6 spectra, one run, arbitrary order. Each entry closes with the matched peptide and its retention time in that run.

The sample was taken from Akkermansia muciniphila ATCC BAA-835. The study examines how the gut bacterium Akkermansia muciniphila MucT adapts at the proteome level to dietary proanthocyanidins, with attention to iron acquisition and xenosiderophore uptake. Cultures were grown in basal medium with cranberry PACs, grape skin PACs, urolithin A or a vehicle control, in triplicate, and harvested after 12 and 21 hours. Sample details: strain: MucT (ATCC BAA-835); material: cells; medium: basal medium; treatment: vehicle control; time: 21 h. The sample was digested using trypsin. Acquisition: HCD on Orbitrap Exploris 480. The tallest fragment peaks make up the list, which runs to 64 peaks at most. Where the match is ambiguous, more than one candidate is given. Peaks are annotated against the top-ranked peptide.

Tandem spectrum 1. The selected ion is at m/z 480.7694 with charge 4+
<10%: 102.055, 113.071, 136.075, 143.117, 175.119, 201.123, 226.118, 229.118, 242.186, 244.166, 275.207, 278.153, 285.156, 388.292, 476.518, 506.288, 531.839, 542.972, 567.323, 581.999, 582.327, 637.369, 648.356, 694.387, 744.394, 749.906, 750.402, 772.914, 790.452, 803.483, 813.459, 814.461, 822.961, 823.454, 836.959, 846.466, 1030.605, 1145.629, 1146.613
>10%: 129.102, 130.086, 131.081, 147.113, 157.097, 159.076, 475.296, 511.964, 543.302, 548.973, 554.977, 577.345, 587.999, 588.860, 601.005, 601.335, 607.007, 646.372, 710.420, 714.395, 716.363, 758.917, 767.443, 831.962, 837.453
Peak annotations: 147.113 is y1 +K; 275.207 is y2 +K; 388.292 is y3 +L; 475.296 is y7^2; 531.839 is y8^2 +I; 588.860 is y9^2 +N; 646.372 is y10^2 +D; 710.420 is y11^2 +K; 767.443 is y12^2 +N; 511.964 is y12^3; 831.962 is y13^2 +E; 554.977 is y13^3; 587.999 is y14^3 +V; 607.007 is y15^3 +G; 159.076 is b2 +TG; 129.102 is y1-H2O; 130.086 is y1-NH3; 637.369 is y10-H2O^2; 822.961 is y13-H2O^2; 823.454 is y13-NH3^2; 131.081 is a2; 157.097 is int GV; 201.123 is int VE-CO; 229.118 is int VE; 242.186 is int LK; 102.055 is imm(E); 136.075 is imm(Y)
Sequence: TGVENKDNIYRLELKK
Confidence in the match: 0.99
Runners-up: none close
tR = 18.0 min

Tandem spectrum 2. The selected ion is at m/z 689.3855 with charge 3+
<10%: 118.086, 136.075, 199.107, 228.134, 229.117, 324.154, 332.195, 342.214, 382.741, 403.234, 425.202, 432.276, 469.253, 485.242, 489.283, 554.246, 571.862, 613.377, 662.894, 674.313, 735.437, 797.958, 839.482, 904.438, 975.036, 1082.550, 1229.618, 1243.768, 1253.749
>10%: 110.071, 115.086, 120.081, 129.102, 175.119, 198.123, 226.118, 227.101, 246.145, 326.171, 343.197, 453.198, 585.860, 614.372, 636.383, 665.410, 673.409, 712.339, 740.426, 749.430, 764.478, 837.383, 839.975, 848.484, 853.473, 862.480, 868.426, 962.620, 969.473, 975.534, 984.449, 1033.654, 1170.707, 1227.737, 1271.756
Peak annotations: 118.086 is y1 +V; 246.145 is y2 +Q; 343.197 is y3 +P; 665.410 is b6; 764.478 is b7 +V; 382.741 is b7^2; 432.276 is b8^2 +V; 962.620 is b9 +V; 1033.654 is b10 +A; 1170.707 is b11 +H; 585.860 is b11^2; 1271.756 is b12 +T; 636.383 is b12^2; 749.430 is b14^2 +PE; 797.958 is b15^2 +P; 862.480 is b16^2 +E; 975.036 is b18^2 +PQ; 228.134 is y2-H2O; 229.117 is y2-NH3; 326.171 is y3-NH3; 1253.749 is b12-H2O; 740.426 is b14-H2O^2; 853.473 is b16-H2O^2; 1243.768 is a12; 198.123 is int PQ-CO; 199.107 is int TP; 226.118 is int PQ; 227.101 is int PE; 324.154 is int PEP; 425.202 is int TPEP; 453.198 is int PEPE; 110.071 is imm(H); 975.534 is b18^2 isotope
Sequence: LLRPANVVVAHTPEPEPQV
Confidence in the match: 0.99
Runners-up: none close
Probably mixed in: MKGEEVYFLTGVDQHGQK [z=3] - 332.195 is y3; 469.253 is y4; 674.313 is b6; 712.339 is y6; 837.383 is b7; 868.426 is y8; 969.473 is y9; 984.449 is b8
tR = 26.0 min

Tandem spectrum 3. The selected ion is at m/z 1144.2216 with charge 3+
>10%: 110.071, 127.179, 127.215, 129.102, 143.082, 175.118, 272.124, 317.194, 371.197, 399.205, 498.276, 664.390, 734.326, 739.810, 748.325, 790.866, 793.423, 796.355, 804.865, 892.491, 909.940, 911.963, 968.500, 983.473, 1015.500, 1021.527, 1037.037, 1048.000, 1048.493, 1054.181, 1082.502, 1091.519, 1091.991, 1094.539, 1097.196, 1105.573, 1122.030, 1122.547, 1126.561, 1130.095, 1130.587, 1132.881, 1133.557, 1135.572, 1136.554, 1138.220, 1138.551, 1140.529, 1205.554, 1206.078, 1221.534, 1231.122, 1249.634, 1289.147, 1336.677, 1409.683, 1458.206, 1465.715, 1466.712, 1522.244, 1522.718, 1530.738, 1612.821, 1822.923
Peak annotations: 175.118 is y1 +R; 317.194 is y3 +AA; 664.390 is y6 +YAI; 793.423 is y7 +E; 892.491 is y8 +V; 1021.527 is y9 +E; 1136.554 is y10 +D; 1249.634 is y11 +I; 1336.677 is y12 +S; 1465.715 is y13 +E; 1822.923 is y16 +PLF; 911.963 is y16^2; 968.500 is y17^2 +L; 1037.037 is y18^2 +H; 1105.573 is y19^2 +H; 1231.122 is y21^2 +NH; 1409.683 is y24^2 +NQD; 1466.712 is y25^2 +N; 1530.738 is y26^2 +Q; 143.082 is b2 +AA; 272.124 is b3 +E; 371.197 is b4 +V; 1221.534 is b11; 748.325 is b13^2 +HH; 804.865 is b14^2 +L; 909.940 is b16^2 +PL; 983.473 is b17^2 +F; 1048.000 is b18^2 +E; 1091.519 is b19^2 +S; 1205.554 is b21^2 +ID; 1458.206 is y25-NH3^2; 1522.244 is y26-NH3^2; 739.810 is b13-NH3^2; 796.355 is b14-NH3^2; 1082.502 is b19-H2O^2; 1138.220 is precursor-H2O^3; 1138.551 is precursor-NH3^3; 110.071 is imm(H); 1048.493 is b18^2 isotope
Sequence: AAEVQNNQDNHHHLPLFESIDEVEYAIAAR
Confidence in the match: 0.99
Runners-up: none close
tR = 41.9 min

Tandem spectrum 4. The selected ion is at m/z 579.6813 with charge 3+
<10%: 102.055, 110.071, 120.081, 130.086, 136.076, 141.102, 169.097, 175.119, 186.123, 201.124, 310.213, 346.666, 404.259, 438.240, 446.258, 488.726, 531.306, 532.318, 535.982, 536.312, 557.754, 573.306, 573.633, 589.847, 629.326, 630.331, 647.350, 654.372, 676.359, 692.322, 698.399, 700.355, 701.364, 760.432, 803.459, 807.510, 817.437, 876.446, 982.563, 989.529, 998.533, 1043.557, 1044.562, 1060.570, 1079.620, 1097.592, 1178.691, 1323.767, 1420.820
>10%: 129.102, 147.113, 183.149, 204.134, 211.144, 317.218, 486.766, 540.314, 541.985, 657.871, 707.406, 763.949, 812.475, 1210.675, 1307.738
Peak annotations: 147.113 is y1 +K; 204.134 is y2 +G; 317.218 is y3 +I; 446.258 is y4 +E; 817.437 is y8; 657.871 is y12^2; 707.406 is y13^2 +V; 763.949 is y14^2 +L; 812.475 is y15^2 +P; 541.985 is y15^3; 211.144 is b2 +IP; 1420.820 is b13; 129.102 is y1-H2O; 130.086 is y1-NH3; 186.123 is y2-H2O; 698.399 is y13-H2O^2; 183.149 is a2; 310.213 is int PLV; 102.055 is imm(E)
Sequence: IPLVVRLEGTNVEIGK
Confidence in the match: 0.98
Runners-up: none close
tR = 33.8 min

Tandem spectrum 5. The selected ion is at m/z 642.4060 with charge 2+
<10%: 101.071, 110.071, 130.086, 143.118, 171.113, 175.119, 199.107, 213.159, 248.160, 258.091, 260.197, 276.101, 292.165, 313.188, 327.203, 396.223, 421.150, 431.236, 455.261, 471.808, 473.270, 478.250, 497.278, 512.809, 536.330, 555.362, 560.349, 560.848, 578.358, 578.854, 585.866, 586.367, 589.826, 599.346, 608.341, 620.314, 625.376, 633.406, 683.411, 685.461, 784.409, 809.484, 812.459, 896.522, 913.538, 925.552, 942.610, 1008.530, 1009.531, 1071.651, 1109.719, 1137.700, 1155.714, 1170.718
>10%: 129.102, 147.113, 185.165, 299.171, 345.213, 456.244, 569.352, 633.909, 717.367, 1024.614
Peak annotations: 147.113 is y1 +K; 260.197 is y2 +L; 685.461 is y6; 942.610 is y8 +TR; 471.808 is y8^2; 1071.651 is y9 +E; 536.330 is y9^2; 1170.718 is y10 +V; 585.866 is y10^2; 213.159 is b2 +IV; 599.346 is b5 +ETR; 809.484 is b7 +PL; 896.522 is b8 +S; 1024.614 is b9 +K; 512.809 is b9^2; 1137.700 is b10 +L; 569.352 is b10^2; 129.102 is y1-H2O; 130.086 is y1-NH3; 560.349 is b10-H2O^2; 185.165 is a2; 633.406 is precursor-H2O^2; 560.848 is b10-H2O^2 isotope; 586.367 is y10^2 isotope; 633.909 is precursor-H2O^2 isotope
Sequence: IVETRPLSKLK
Confidence in the match: 0.99
Runners-up: none close
tR = 12.3 min

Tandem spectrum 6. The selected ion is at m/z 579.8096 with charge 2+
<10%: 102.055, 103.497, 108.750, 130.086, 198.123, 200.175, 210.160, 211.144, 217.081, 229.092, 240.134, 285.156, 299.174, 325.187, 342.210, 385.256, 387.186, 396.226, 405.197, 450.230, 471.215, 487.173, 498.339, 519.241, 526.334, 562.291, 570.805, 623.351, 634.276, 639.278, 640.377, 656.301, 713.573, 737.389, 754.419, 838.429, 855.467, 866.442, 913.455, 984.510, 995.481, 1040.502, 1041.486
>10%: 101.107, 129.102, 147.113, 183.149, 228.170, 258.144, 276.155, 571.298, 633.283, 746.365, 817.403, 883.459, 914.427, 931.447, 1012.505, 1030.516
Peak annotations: 147.113 is y1 +K; 276.155 is y2 +E; 405.197 is y3 +E; 519.241 is y4 +N; 633.283 is y5 +N; 746.365 is y6 +L; 817.403 is y7 +A; 931.447 is y8 +N; 1030.516 is y9 +V; 228.170 is b2 +KV; 342.210 is b3 +N; 526.334 is b5 +AL; 640.377 is b6 +N; 754.419 is b7 +N; 883.459 is b8 +E; 1012.505 is b9 +E; 129.102 is y1-H2O; 130.086 is y1-NH3; 258.144 is y2-H2O; 387.186 is y3-H2O; 914.427 is y8-NH3; 210.160 is b2-H2O; 211.144 is b2-NH3; 325.187 is b3-NH3; 396.226 is b4-NH3; 623.351 is b6-NH3; 737.389 is b7-NH3; 866.442 is b8-NH3; 995.481 is b9-NH3; 101.107 is a1; 200.175 is a2; 498.339 is a5; 855.467 is a8; 984.510 is a9; 570.805 is precursor-H2O^2; 571.298 is precursor-NH3^2; 229.092 is int NN; 285.156 is int VNA; 102.055 is imm(E)
Sequence: KVNALNNEEK
Confidence in the match: 0.99
Runners-up: none close
tR = 7.9 min